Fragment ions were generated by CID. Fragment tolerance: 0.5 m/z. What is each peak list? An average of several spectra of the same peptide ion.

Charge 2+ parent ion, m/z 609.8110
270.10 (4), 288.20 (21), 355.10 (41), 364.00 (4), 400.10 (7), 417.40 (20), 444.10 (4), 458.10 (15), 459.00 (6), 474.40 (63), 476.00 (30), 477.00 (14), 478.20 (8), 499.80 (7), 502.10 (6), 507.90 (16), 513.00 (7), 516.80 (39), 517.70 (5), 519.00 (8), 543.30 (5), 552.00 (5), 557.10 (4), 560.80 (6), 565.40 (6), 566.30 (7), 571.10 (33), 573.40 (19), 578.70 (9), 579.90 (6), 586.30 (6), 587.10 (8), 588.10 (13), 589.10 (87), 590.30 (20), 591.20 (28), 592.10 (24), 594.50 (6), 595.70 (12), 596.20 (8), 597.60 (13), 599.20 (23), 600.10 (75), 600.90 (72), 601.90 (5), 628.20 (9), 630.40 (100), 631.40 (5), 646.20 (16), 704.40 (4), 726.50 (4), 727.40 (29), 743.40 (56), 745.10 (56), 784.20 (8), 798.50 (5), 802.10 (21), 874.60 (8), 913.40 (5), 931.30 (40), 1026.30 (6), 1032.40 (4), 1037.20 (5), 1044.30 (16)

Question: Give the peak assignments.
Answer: 630.40 = y6, 589.10 = b6, 474.40 = y4, 745.10 = b8, 743.40 = y7, 931.30 = y9 or b10, 516.80 = y10²⁺, 571.10 = b6-H2O, 476.00 = b5, 727.40 = b8-H2O, 802.10 = b9, 288.20 = y2, 417.40 = y3, 573.40 = y5, 1044.30 = b11, 507.90 = y10-H2O²⁺, 646.20 = b7, 458.10 = b5-H2O, 628.20 = b7-H2O, 784.20 = b9-H2O, 874.60 = y8, 400.10 = y3-NH3, 1026.30 = b11-H2O, 459.00 = b5-H2O isotope, 631.40 = y6 isotope, 1032.40 = y10

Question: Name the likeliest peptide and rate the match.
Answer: DATGMIGVGELR
Conf.: 99%

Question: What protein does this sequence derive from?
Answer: Myosin regulatory light chain cdc4 (cdc4, Q09196), residues 89 to 100.

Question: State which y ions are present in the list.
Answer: y2, y3, y4, y5, y6, y7, y8 and y10.

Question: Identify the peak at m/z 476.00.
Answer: m/z 476.00 = b5; the first 5 residues (DATGM), charge 1+.